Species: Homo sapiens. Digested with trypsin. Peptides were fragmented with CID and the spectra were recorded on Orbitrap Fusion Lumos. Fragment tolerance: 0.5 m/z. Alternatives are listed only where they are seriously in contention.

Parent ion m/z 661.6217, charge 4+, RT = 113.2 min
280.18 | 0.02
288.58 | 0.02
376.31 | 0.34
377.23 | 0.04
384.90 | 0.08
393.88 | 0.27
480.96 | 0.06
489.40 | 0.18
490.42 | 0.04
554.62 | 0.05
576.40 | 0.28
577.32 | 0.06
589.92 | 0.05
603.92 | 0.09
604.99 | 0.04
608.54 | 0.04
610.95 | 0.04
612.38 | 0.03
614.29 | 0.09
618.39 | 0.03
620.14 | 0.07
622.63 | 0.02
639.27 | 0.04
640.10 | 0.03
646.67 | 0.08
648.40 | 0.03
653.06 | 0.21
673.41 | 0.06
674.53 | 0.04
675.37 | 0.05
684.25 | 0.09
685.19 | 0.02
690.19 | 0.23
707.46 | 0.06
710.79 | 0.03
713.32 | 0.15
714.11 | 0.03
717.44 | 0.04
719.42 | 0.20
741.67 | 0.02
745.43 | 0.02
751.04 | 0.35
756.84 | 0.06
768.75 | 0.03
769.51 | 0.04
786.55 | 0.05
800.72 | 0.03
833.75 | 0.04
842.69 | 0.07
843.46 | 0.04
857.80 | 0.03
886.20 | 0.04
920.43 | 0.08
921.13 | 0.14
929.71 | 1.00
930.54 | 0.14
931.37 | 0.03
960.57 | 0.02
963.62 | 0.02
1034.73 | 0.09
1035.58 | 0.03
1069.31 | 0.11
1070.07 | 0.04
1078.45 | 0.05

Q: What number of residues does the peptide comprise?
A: It contains 20 residues.

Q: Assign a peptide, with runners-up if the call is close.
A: [TMT6plex]-FIQENVFVAANHNGSPLSIK[TMT6plex]
Confidence: 99%
Other contenders: nothing close

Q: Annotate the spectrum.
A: 929.71 is b15 2+, 376.31 is y1, 576.40 is y3, 393.88 is y5 2+, 719.42 is y12 2+ or a4, 489.40 is y2, 1069.31 is b18-H2O 2+ or y18-NH3 2+, 1034.73 is b17 2+, 603.92 is b8 2+, 684.25 is y11 2+, 842.69 is y14 2+, 577.32 is y3 M+1, 786.55 is y5, 886.20 is b14 2+, 618.39 is b3, 648.40 is y10 2+, 960.57 is b6

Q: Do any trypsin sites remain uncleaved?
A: None.

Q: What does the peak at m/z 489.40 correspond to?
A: It is y2 at m/z 489.40: the last 2 residues (IK), charge 1+.

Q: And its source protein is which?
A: Uridine 5'-monophosphate synthase (UMPS, P11172), residues 200 to 219.

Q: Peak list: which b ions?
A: b3, b6, b8, b14, b15 and b17.